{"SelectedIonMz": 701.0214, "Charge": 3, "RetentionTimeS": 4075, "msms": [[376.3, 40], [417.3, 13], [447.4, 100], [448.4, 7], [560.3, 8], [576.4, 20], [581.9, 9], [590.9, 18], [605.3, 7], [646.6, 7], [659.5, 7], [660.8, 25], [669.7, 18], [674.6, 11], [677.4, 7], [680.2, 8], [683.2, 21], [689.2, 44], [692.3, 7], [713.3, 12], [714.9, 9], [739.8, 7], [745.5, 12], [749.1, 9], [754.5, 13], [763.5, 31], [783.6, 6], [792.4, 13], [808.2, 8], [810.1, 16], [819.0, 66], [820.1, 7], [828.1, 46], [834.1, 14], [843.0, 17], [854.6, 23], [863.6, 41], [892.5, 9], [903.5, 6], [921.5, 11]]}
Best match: FGIVTSSAGTGTTEDTEAK(tmt) (99%)
Precursor mass error: -0.1 ppm | Intensity explained: 77% | Source protein: SAP domain-containing ribonucleoprotein (SARNP, P82979) | Location: 181-199 | Taxon: Homo sapiens | Precursor neutral mass: 2100.042 Da | Residues whose order the peaks leave open: F1-I3, T5-S6, A8-E14
Peak labels: y1 376.3 | b4 417.3 | y2 447.4 | y2 isotope 448.4 | y3 576.4 | b13-H2O++ or y9-H2O++ 581.9 | y9++ or b13++ 590.9 | b6 605.3 | y4-H2O 659.5 | y11-H2O++ 660.8 | y4 677.4 | b7 692.3 | b15++ 713.3 | y13-H2O++ 739.8 | y13++ 749.1 | b16-H2O++ 754.5 | b8 or b16++ 763.5 | y14-H2O++ 783.6 | y5 792.4 | b17-H2O++ 819.0 | b17++ 828.1 | y15-H2O++ 834.1 | y15++ 843.0 | b18-H2O++ 854.6 | b18++ 863.6 | y16++ 892.5 | y6 or b10 921.5

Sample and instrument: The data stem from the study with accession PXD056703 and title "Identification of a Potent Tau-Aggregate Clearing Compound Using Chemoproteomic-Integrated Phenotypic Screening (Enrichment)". Sampled organism(s): Homo sapiens. Live SH-SY5Y cells treated with probe (5 µM) ± competitor (25 µM) 30 min; lysis, CuAAC click to biotin-azide, MeOH/CHCl3 precipitation, reduction/alkylation, streptavidin enrichment, on-bead trypsin digestion, TMT labelling, fractionation; Orbitrap Fusion Lumos. Sample details: strain: SH-SY5Y; material: cell lysate; extract: streptavidin enrichment of probe-labelled proteins. Digest: trypsin. Fragment spectra were generated by CID and measured on Orbitrap Fusion Lumos. Expect fragment mass errors of up to 0.5 m/z.